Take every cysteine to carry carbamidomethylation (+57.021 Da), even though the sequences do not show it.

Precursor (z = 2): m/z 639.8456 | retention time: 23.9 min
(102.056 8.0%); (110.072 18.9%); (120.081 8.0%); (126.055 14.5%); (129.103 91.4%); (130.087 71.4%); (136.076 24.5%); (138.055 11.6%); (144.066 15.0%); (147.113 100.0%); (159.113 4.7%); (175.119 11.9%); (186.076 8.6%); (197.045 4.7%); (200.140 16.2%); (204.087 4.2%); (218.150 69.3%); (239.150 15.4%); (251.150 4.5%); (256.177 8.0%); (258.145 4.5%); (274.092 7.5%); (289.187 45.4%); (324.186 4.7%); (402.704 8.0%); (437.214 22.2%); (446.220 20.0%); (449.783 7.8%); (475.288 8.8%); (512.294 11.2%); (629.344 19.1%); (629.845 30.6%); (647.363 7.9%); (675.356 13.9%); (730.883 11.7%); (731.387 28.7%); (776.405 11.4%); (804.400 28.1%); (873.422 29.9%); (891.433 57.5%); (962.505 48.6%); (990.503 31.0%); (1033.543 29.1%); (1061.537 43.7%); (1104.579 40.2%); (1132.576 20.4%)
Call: VRQQYESVAAK - confident, 99%
Calculated monoisotopic mass: 1277.6728 Da
Error: +3.0 ppm
Matched intensity: 80%
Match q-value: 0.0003
Neutral mass: 1277.677 Da
Termini: one end was not made by the enzyme
Order not shown by the fragments: V1-R2
Annotated peaks: 147.11 y1 | 218.15 y2 | 289.19 y3 | 475.29 y5 | 256.18 b2 | 512.29 b4 | 675.36 b5 | 804.40 b6 | 402.70 b6 2+ | 891.43 b7 | 446.22 b7 2+ | 990.50 b8 | 1061.54 b9 | 1132.58 b10 | 129.10 y1-H2O | 130.09 y1-NH3 | 200.14 y2-H2O | 239.15 b2-NH3 | 873.42 b7-H2O | 437.21 b7-H2O 2+ | 647.36 a5 | 776.41 a6 | 962.51 a8 | 1033.54 a9 | 1104.58 a10 | 258.15 SVA internal | 102.06 Imm-E | 136.08 Imm-Y

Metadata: Taxon: Equus caballus. Sample conditions: material: synovial fluid; extract: ProteoMiner depleted. Digestion enzyme: trypsin. Run on Q Exactive.